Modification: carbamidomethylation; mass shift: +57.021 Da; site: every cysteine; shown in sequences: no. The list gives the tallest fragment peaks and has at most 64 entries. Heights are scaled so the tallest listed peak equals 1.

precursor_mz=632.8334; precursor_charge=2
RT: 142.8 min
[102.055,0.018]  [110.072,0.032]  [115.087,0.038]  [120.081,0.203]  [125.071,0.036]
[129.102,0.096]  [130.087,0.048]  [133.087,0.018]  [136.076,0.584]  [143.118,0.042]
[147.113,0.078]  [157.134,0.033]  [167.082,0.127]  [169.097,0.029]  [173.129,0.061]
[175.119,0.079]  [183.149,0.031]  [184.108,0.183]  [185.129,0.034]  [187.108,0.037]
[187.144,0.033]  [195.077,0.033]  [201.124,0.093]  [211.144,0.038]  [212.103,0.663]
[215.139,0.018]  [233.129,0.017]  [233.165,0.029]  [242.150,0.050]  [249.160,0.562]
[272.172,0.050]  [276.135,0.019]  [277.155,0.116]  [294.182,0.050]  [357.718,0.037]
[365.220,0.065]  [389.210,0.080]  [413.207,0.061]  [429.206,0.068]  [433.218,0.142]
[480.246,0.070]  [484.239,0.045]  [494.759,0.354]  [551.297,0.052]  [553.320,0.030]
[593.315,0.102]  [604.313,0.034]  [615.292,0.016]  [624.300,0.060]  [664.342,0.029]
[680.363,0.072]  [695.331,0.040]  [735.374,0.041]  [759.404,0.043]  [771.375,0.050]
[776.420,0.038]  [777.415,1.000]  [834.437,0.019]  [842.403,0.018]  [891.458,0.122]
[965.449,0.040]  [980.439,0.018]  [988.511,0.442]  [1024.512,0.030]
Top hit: YLPNPSLN(+0.98)AFK
P(correct): 99%
PTMs: deamidation on N8
Matched intensity: 78%
Bonds covered: 9 of 10
Protein: Cytochrome P450 1A1 (CYP1A1, P04798)
Location: 242-252
Taxon: Homo sapiens
Fragment assignments:
[102.055,0.018][n/a]  [110.072,0.032][n/a]  [115.087,0.038][n/a]  [120.081,0.203][imm F]  [125.071,0.036][n/a]
[129.102,0.096][y1-18]  [130.087,0.048][y1-17]  [133.087,0.018][n/a]  [136.076,0.584][imm Y]  [143.118,0.042][n/a]
[147.113,0.078][y1]  [157.134,0.033][n/a]  [167.082,0.127][n/a]  [169.097,0.029][n/a]  [173.129,0.061][SL-28 internal]
[175.119,0.079][n/a]  [183.149,0.031][LP-28 internal]  [184.108,0.183][PN-28 internal]  [185.129,0.034][n/a]  [187.108,0.037][n/a]
[187.144,0.033][n/a]  [195.077,0.033][n/a]  [201.124,0.093][SL internal]  [211.144,0.038][LP internal]  [212.103,0.663][PN internal]
[215.139,0.018][n/a]  [233.129,0.017][n/a]  [233.165,0.029][n/a]  [242.150,0.050][n/a]  [249.160,0.562][a2]
[272.172,0.050][n/a]  [276.135,0.019][n/a]  [277.155,0.116][b2]  [294.182,0.050][y2]  [357.718,0.037][n/a]
[365.220,0.065][y3]  [389.210,0.080][y7^2+]  [413.207,0.061][PSLN(+0.98) internal]  [429.206,0.068][n/a]  [433.218,0.142][n/a]
[480.246,0.070][y4]  [484.239,0.045][PSLN(+0.98)A internal]  [494.759,0.354][y9^2+]  [551.297,0.052][y10^2+]  [553.320,0.030][n/a]
[593.315,0.102][n/a]  [604.313,0.034][n/a]  [615.292,0.016][n/a]  [624.300,0.060][PNPSLN(+0.98) internal]  [664.342,0.029][n/a]
[680.363,0.072][y6]  [695.331,0.040][n/a]  [735.374,0.041][n/a]  [759.404,0.043][y7-18]  [771.375,0.050][n/a]
[776.420,0.038][n/a]  [777.415,1.000][y7]  [834.437,0.019][n/a]  [842.403,0.018][n/a]  [891.458,0.122][y8]
[965.449,0.040][n/a]  [980.439,0.018][n/a]  [988.511,0.442][y9]  [1024.512,0.030][n/a]

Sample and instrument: Sample from Homo sapiens. Sample conditions: method: Q Exactive, LC-MS/MS. Proteins were cut into peptides with trypsin. Fragmentation type: HCD.